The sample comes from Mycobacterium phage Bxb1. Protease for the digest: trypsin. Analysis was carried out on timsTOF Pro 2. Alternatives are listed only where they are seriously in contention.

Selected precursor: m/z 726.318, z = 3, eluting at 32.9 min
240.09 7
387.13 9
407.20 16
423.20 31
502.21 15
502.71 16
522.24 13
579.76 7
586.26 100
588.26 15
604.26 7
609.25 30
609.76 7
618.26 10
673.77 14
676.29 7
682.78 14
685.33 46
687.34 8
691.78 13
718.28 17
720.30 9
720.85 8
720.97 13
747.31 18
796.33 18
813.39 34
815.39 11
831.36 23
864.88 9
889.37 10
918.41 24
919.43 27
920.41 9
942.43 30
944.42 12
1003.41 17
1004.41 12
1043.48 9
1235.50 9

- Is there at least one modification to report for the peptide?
  Yes - oxidation on M17.

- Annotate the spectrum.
  407.20 = y6++; 423.20 = y3; 502.21 = b9++; 502.71 = b9++ M+1; 522.24 = y8++; 586.26 = y4; 609.25 = b11-H2O++; 673.77 = b12-H2O++; 685.33 = y5; 718.28 = b6; 796.33 = b14++; 813.39 = y6; 831.36 = b7; 942.43 = y7; 1003.41 = b9; 1043.48 = y8; 1235.50 = b11

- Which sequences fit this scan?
  RAEMDDIGDMTEQVYTM(ox)R 0.99

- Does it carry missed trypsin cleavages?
  It contains 1, located after R1.

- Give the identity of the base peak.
  The ion observed at m/z 586.26 is y4. It represents the last 4 residues (YTMR), charge 1+.

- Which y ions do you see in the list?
  y3, y4, y5, y6, y7 and y8.